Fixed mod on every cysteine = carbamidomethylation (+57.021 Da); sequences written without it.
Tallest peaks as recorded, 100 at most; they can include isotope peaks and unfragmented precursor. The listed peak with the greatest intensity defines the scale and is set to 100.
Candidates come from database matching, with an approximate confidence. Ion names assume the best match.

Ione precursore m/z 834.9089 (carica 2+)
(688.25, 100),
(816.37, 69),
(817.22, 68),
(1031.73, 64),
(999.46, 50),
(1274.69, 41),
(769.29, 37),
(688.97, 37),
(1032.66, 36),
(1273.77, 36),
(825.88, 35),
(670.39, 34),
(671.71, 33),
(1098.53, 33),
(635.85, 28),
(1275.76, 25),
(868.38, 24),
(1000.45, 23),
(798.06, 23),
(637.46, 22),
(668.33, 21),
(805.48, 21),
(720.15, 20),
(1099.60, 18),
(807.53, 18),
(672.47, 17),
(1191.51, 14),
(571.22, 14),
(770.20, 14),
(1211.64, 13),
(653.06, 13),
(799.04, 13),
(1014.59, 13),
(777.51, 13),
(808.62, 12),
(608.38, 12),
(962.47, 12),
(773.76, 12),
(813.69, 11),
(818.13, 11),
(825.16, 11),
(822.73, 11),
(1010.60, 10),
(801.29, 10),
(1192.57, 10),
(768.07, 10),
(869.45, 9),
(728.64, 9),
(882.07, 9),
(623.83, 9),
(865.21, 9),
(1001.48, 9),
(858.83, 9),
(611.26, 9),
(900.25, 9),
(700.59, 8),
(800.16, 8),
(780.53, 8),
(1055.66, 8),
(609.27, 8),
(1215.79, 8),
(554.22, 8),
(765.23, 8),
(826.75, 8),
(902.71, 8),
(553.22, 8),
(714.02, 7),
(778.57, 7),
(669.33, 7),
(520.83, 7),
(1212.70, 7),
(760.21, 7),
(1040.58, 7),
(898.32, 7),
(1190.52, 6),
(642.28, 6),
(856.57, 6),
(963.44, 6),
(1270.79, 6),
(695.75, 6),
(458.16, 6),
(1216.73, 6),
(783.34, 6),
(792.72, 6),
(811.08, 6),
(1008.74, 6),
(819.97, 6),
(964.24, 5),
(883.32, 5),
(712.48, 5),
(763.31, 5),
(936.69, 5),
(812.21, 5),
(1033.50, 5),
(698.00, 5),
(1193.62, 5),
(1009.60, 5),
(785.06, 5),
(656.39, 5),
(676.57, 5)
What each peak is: y10 = 999.46, y8 = 769.29, prec-H2O++ = 825.88, b7 or y14++ = 670.39, y11 = 1098.53, y9 = 868.38, y10 isotope = 1000.45, y7 = 668.33, y11 isotope = 1099.60, b6 = 571.22, y8 isotope = 770.20, y12 = 1211.64, y16++ = 777.51, b8 = 801.29, y9 isotope = 869.45, y6 = 611.26, y5 or b6-NH3 = 554.22, b6-H2O = 553.22, y7 isotope = 669.33, y12 isotope = 1212.70, b11-H2O = 1040.58, b5 = 458.16, b8-H2O = 783.34, b9-NH3 = 883.32
Putative peptide: N(deam)DVGALVMVTGGHNAGR
Probability correct: 95%
Next best: none
Explained intensity: 27%
Cleavages seen: 8 of 16
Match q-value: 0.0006
Organism: Chlamydomonas reinhardtii
Neutral mass: 1667.803 Da
Order not shown by the fragments: D2-A5, G12-R17

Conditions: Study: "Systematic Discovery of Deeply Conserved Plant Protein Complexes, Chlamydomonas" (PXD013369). Organism of origin: Chlamydomonas reinhardtii. Native lysis (liquid N2 grinding, freeze-thaw, NP40 buffer, sonication) or CelLytic PN nuclear extraction; SEC (BioSep-SEC-s4000) or mixed-bed ion exchange (PolyWAX-PolyWAX-PolyCAT); trypsin digestion (SP3 or in solution); C18 desalting; 75 min topspeed CID LC-MS/MS on Orbitrap Fusion or Fusion Lumos. Sample conditions: run type: fraction series; strain: UTEX 2337 (cell wall-less); material: whole cells; extract: nuclear extract (CelLytic PN kit); method: size exclusion fractionation (BioSep-SEC-s4000), Orbitrap Fusion; fraction: 14. enzyme=trypsin. MS2 resolution: low (0.5 m/z tolerance).